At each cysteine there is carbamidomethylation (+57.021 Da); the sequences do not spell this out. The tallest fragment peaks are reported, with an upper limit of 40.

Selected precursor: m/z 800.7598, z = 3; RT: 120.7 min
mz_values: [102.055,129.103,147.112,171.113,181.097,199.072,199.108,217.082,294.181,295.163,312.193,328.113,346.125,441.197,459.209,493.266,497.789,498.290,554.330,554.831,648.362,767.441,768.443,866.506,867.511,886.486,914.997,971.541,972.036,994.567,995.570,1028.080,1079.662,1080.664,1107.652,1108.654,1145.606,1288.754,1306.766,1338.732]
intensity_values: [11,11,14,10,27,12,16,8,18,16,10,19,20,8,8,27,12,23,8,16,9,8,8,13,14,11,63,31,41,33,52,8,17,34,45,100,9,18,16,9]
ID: ESELLGGTFKSTLDREYITLK
How sure: 90%
Also possible: n/a
Mass error: -0.3 ppm | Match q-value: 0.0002 | Source protein: Cytochrome b-c1 complex subunit 2, mitochondrial (QCR2, P07257) | Species: Saccharomyces cerevisiae | Precursor neutral mass: 2399.258 Da
Assignments: 102.055 a1 | 129.103 y1-H2O | 147.112 y1 | 199.072 b2-H2O | 217.082 b2 | 328.113 b3-H2O | 346.125 b3 | 441.197 b4-H2O | 459.209 b4 | 886.486 y15++ | 914.997 y16++ | 971.541 y17++ | 972.036 y17++ isotope | 1028.080 y18++ | 1338.732 y11

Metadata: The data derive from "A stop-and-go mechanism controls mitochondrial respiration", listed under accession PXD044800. The material is from Saccharomyces cerevisiae. The proteins had been digested by trypsin. Measurements were performed with Orbitrap Exploris 480 as the instrument.